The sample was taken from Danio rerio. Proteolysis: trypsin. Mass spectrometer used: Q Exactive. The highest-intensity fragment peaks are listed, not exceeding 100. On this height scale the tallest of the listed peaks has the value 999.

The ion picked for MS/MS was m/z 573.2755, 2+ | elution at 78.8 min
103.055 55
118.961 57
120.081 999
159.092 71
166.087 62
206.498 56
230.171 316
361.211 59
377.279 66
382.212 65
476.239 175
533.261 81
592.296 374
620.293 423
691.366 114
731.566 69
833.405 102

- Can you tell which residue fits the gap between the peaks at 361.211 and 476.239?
  The observed gap, 115.028, agrees with the residue mass of aspartate (D), 115.027.

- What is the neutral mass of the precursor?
  The neutral mass is 1144.536 Da, from (m/z − 1.00728) × 2.

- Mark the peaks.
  {"120.081": "immonium F", "166.087": "y1", "230.171": "cleaved tag", "361.211": "b1", "476.239": "b2", "533.261": "b3", "592.296": "a4", "620.293": "b4", "833.405": "b6"}

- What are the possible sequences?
  [+229.1629]-MDGSVNFF, probability 0.99

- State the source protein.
  Angiopoietin-like 2a (angptl2a, Q4LES0), residues 355 to 362 (shared; other genes: 3).

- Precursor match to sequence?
  A theoretical m/z of 573.2786 puts the error at -5.4 ppm.

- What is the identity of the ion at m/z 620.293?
  That peak, m/z 620.293, is b4: the first 4 residues (MDGS), charge 1+.